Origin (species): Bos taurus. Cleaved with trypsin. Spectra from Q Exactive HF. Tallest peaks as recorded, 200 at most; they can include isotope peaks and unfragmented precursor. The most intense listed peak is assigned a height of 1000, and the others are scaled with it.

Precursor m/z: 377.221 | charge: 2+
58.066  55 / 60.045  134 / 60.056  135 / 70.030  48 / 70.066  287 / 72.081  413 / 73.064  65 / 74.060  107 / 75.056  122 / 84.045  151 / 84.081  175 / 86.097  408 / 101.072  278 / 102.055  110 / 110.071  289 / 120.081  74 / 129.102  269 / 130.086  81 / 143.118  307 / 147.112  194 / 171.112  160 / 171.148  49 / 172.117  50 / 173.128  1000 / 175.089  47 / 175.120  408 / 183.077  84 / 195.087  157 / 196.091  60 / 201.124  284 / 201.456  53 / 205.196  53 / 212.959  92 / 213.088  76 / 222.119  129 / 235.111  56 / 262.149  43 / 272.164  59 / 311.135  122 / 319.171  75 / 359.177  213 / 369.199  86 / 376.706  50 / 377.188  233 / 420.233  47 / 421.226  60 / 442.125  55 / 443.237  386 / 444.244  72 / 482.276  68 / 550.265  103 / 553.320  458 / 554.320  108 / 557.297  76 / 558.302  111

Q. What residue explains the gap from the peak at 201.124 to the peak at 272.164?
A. With a residue mass of 71.037, alanine (A) matches the gap of 71.040.

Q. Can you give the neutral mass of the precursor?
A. That works out to 752.427 Da: (m/z − 1.00728) × 2.

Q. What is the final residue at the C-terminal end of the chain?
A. R, arginine.

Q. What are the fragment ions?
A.
- 175.120: y1 +R
- 369.199: y3 +GH
- 482.276: y4 +L
- 553.320: y5 +A
- 201.124: b2 +TV
- 272.164: b3 +A
- 74.060: a1
- 173.128: a2
- 143.118: internal VA-CO
- 171.112: internal VA
- 195.087: internal GH
- 72.081: Imm-V
- 86.097: Imm-L/I
- 110.071: Imm-H
- 172.117: internal VA+i
- 554.320: y5+i

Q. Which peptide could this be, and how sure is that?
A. TVALGHR - good

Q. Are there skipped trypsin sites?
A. Missed sites: 0.

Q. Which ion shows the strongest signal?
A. The peak at m/z 173.128 comes from a2, that is, the first 2 residues (TV), charge 1+, minus CO.

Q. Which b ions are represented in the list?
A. b2 and b3.